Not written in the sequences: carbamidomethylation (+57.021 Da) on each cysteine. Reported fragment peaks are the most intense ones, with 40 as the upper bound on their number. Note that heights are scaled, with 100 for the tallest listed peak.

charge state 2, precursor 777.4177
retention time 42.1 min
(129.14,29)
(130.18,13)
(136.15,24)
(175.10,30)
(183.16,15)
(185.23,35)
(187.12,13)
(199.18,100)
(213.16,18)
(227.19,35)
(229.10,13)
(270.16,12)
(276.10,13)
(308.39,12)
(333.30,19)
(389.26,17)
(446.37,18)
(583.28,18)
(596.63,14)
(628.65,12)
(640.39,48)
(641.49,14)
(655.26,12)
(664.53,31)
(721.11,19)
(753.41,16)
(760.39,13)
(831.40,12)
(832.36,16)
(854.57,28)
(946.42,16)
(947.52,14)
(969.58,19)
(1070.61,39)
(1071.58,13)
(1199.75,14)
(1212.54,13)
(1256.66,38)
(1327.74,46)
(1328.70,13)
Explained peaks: 175.10 -> y1 +R | 333.30 -> y3 +SA | 446.37 -> y4 +L | 583.28 -> y5 +H | 640.39 -> y6 +G | 753.41 -> y7 +I | 854.57 -> y8 +T | 969.58 -> y9 +D | 1070.61 -> y10 +T | 1199.75 -> y11 +E | 1256.66 -> y12 +G | 1327.74 -> y13 +A | 664.53 -> y13^2 | 721.11 -> y14^2 +I | 227.19 -> b2 +LI | 229.10 -> y2-NH3 | 199.18 -> a2 | 270.16 -> a3 | 641.49 -> y6 13C | 1071.58 -> y10 13C | 1328.70 -> y13 13C
Leading candidate: LIAGETDTIGHLSAR (99%)
PTMs: none
Molecular formula: C66H112N20O23
Precursor mass error: -0.0 ppm
Explained intensity: 65%
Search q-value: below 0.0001
Neutral mass: 1552.821 Da

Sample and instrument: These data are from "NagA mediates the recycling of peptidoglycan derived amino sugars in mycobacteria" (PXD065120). The sample derives from Mycolicibacterium smegmatis. Conditions of this sample: material: whole cells; medium: Middlebrook 7H9; time: mid-exponential phase (OD600 0.8); genotype: wild type. Proteolysis was carried out with trypsin. Spectrometer: Orbitrap Fusion. MS2 resolution: low (0.5 m/z tolerance).